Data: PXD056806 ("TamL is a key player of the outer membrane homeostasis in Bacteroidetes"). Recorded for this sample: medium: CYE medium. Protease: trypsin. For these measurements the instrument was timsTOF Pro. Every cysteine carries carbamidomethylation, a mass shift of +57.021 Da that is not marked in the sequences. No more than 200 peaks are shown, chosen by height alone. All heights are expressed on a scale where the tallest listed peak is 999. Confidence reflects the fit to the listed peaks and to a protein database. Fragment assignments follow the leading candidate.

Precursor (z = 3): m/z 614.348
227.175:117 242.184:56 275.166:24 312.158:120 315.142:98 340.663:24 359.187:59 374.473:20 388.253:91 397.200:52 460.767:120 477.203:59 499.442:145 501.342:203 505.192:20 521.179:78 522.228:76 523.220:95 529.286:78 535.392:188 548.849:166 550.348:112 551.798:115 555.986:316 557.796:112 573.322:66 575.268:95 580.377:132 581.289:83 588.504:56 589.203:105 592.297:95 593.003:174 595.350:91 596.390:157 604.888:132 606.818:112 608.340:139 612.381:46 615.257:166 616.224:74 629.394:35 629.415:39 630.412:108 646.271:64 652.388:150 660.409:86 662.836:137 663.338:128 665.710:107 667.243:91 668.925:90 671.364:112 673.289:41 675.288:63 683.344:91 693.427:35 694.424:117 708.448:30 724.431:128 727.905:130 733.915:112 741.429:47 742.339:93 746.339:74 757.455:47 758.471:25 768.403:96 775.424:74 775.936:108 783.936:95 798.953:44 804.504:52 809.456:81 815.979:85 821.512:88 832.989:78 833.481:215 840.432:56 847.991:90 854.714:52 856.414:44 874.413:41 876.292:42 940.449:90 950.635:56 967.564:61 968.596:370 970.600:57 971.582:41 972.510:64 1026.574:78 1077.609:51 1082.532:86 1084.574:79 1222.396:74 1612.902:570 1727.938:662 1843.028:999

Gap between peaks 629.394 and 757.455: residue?
The match is glutamine (Q): gap 128.061, residue mass 128.059.

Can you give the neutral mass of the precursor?
1840.022 Da, from (m/z − 1.00728) × 3.

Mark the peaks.
1727.938 y14, 1612.902 y13, 501.342 y4, 608.340 precursor-H2O+++, 604.888 y10++, 724.431 y12-H2O++, 606.818 b10++, 783.936 b13++, 388.253 y3, 668.925 y11++, 847.991 b14++, 660.409 y11-NH3++, 1084.574 b9, 616.224 b5-NH3, 746.339 b6, 775.424 b13-NH3++, 477.203 a4, 757.455 y6, 612.381 y5-NH3, 856.414 b7-H2O, 629.394 y5, 693.427 int(PLQQLI), 275.166 y2, 505.192 b4

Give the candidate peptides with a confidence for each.
IDM[Oxidation]EQLKPLQQLIKQ, probability 0.99

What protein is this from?
DUF4252 domain-containing protein (SAMN05444388_10378, A0A1M5KH81), residues 165 to 179.

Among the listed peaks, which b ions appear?
b4, b6, b9, b10, b13 and b14.

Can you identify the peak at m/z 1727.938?
At m/z 1727.938 the ion is y14, which denotes the last 14 residues (DMEQLKPLQQLIKQ), charge 1+.